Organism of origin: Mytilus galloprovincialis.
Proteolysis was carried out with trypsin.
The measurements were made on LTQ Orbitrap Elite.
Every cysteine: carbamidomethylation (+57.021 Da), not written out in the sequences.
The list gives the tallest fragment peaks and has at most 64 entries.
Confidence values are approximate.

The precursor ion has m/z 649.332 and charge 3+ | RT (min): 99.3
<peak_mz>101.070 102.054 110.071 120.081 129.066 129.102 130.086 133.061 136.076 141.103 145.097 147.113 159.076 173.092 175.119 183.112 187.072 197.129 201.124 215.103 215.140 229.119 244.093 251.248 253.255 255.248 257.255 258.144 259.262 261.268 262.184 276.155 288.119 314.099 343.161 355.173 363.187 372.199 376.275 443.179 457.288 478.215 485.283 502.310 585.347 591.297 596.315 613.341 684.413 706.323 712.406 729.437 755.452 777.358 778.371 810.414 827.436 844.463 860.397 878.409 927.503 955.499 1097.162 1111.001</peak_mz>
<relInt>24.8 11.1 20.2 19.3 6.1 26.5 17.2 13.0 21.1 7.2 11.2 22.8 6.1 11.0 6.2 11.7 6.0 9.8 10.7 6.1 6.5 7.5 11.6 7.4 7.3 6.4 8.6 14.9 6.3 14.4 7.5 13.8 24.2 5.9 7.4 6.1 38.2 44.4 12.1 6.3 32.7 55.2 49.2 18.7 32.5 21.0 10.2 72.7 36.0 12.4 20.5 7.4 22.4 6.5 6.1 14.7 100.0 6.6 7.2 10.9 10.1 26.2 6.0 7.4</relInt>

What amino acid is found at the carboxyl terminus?
The residue is lysine (K).

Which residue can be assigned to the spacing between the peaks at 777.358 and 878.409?
The step is 101.051; threonine (T) has residue mass 101.048 and matches it.

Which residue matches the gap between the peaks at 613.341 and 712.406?
Gap: 99.065 | Match: valine (V) | Residue mass: 99.068

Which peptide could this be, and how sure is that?
1) RSQLQVDQLTADLN(deam)SEK, probability 99%

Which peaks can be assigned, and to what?
101.070 = imm. Q; 102.054 = imm. E; 129.102 = y1-H2O; 130.086 = y1-NH3; 147.113 = y1; 159.076 = internal AD-CO; 173.092 = y3-H2O^2+; 187.072 = internal AD; 197.129 = internal LT-H2O; 201.124 = internal DL-CO; 215.103 = internal VD; 215.140 = internal LT; 229.119 = internal DL; 244.093 = internal DQ; 258.144 = y2-H2O; 276.155 = y2; 288.119 = internal TAD; 343.161 = internal QVD; 355.173 = b3-NH3; 363.187 = y3; 372.199 = b3; 457.288 = a4; 478.215 = y4; 485.283 = b4; 585.347 = a5; 591.297 = y5; 596.315 = b5-NH3; 613.341 = b5; 684.413 = a6; 706.323 = y6; 712.406 = b6; 777.358 = y7; 810.414 = b7-NH3; 827.436 = b7; 860.397 = y8-H2O; 878.409 = y8; 927.503 = a8; 955.499 = b8

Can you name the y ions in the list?
y1, y2, y3, y4, y5, y6, y7 and y8.

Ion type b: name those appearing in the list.
b3, b4, b5, b6, b7 and b8.

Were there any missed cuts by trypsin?
1, on the C-terminal side of R1.